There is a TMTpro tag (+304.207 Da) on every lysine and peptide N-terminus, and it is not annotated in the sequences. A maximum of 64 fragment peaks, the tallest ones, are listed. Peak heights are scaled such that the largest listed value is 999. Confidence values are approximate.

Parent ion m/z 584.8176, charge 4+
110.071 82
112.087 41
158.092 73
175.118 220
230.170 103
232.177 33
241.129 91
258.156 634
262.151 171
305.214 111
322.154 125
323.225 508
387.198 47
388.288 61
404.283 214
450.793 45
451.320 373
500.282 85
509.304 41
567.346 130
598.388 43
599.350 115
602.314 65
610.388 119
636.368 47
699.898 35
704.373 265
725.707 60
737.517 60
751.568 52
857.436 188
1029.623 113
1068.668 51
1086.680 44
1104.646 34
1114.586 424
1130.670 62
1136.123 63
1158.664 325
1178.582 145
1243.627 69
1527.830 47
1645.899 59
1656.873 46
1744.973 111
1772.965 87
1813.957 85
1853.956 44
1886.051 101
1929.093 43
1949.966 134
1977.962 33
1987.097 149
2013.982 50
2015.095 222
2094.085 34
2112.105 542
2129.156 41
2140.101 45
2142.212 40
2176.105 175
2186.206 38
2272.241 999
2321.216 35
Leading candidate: KYEETREEVLEM[Oxidation]R
Posterior probability: 0.99
Other contenders: none close
PTMs: oxidation on M12
Elemental formula: C88[13C]14H168N22[15N]4O33S
Monoisotopic mass: 2335.2339 Da
Bonds covered: 8 of 12
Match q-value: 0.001
Organism: Mus musculus
Precursor neutral mass: 2335.241 Da
Residues the ladder does not order: T5-V9
Fragment matches: 258.156 is y2-CH4SO, 1114.586 is y9-CH4SO, 1158.664 is b4, 2015.095 is b11, 175.118 is y1, 857.436 is y7-CH4SO, 1987.097 is a11, 1178.582 is y9, 322.154 is y2, 599.350 is y5-CH4SO, 1029.623 is b3, 305.214 is cleaved tag, 1744.973 is a9, 1886.051 is b10, 1772.965 is b9, 500.282 is y4-CH4SO, 158.092 is y1-NH3, 1243.627 is y10-CH4SO, 1130.670 is a4, 737.517 is b1, 387.198 is y3-CH4SO, 1527.830 is b7-NH3, 1656.873 is b8-NH3, 450.793 is b2 2+, 112.087 is R-NH3 immonium, 699.898 is b6-NH3 2+

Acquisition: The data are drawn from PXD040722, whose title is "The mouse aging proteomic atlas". Sample from Mus musculus. Proteins were subjected to digestion with trypsin. Spectra from Orbitrap Fusion Lumos.